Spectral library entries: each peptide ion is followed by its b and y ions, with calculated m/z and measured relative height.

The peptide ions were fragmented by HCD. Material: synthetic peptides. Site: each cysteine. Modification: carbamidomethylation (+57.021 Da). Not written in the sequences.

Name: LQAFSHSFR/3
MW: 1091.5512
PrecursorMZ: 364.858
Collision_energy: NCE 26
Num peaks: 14
175.119 14 y1
242.150 17 b2
273.643 47 y4(2+)
317.159 64 y5(2+)
322.187 14 y2
390.693 42 y6(2+)
409.219 78 y3
426.212 66 y7(2+)
490.241 5 y8(2+)
546.278 48 y4
547.287 14 b5
633.310 100 y5
780.379 39 y6
851.416 8 y7

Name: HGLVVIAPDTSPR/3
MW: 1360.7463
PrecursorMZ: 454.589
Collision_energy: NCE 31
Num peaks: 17
175.119 2 y1
195.088 7 b2
272.172 5 y2
308.172 13 b3
310.200 2 b6(2+)
336.669 92 y6(2+)
359.204 6 y3
372.188 5 y7(2+)
407.240 36 b4
460.251 57 y4
506.309 100 b5
575.278 42 y5
619.393 45 b6
672.331 91 y6
690.430 11 b7
743.368 15 y7
856.452 3 y8

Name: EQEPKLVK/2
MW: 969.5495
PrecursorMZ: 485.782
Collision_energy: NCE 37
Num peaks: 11
147.113 94 y1
246.181 36 y2
258.108 26 b2
292.710 14 y5(2+)
359.265 40 y3
387.151 4 b3
487.360 19 y4
584.413 100 y5
612.299 1 b5
713.456 23 y6
725.383 8 b6

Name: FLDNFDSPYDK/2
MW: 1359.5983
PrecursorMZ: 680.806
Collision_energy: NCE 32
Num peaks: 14
147.113 21 y1
261.160 29 b2
262.140 22 y2
376.187 11 b3
425.203 7 y3
522.256 75 y4
609.288 61 y5
637.298 6 b5
724.315 37 y6
871.383 26 y7
985.426 35 y8
1100.453 100 y9
1213.537 16 y10
1214.500 5 b10

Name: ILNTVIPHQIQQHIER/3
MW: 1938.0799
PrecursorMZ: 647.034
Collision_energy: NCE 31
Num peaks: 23
175.119 5 y1
227.175 19 b2
304.162 1 y2
341.218 6 b3
417.246 2 y3
442.266 4 b4
526.286 4 y8(2+)
541.334 1 b5
554.305 5 y4
594.815 23 y9(2+)
643.342 100 y10(2+)
682.363 2 y5
699.884 22 y11(2+)
749.418 8 y12(2+)
799.942 12 y13(2+)
810.422 9 y6
856.963 36 y14(2+)
913.505 12 y15(2+)
923.506 8 y7
1051.564 14 y8
1188.623 4 y9
1285.676 38 y10
1398.760 2 y11